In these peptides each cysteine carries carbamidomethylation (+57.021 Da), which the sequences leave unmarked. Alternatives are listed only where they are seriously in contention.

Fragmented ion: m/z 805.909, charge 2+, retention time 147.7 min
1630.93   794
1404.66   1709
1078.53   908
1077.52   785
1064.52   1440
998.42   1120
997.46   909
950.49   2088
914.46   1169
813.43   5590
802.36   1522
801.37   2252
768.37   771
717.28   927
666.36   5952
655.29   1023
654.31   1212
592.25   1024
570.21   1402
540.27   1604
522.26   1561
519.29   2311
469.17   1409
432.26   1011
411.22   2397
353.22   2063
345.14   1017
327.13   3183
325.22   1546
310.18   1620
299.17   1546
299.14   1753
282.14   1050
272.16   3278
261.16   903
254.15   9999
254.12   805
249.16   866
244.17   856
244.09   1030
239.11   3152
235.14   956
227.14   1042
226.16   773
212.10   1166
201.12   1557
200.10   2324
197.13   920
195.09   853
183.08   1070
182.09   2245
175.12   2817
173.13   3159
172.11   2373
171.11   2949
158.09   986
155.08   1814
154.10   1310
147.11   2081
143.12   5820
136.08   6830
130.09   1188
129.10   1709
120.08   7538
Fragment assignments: 120.08 [F immonium], 129.10 [y1-H2O], 130.09 [y1-NH3], 136.08 [Y immonium], 143.12 [a2], 147.11 [y1], 171.11 [b2], 173.13 [internal TV-CO], 201.12 [internal TV], 244.09 [internal NE], 244.17 [a3], 254.15 [b3-H2O], 261.16 [internal LF], 272.16 [b3], 299.14 [internal YY-CO], 310.18 [y2], 327.13 [internal YY], 345.14 [internal NET], 353.22 [b4-H2O], 411.22 [y3], 522.26 [y4-H2O], 540.27 [y4], 654.31 [y5], 801.37 [y6], 914.46 [y7], 1077.52 [y8], 1078.53 [y8 13C]
Assignment: GLTVYYLFNETYK
Confidence: 99%
Chemical formula: C78H111N15O22
Calculated mass: 1609.8028 Da
Share of listed intensity explained: 54%
Backbone bonds with an ion: 10 of 12
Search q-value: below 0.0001
Neutral mass: 1609.803 Da
Order not fixed by the main ion series: G1-L2, V4-Y5

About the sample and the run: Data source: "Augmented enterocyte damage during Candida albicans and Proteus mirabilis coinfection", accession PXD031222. Species in the dataset: Candida albicans and Proteus mirabilis HI4320. Experimental condition: strain: HI4320; medium: KBM cell culture medium; treatment: none (unconditioned medium); time: 5 h. Protease: trypsin. Note that the instrument was Q Exactive HF.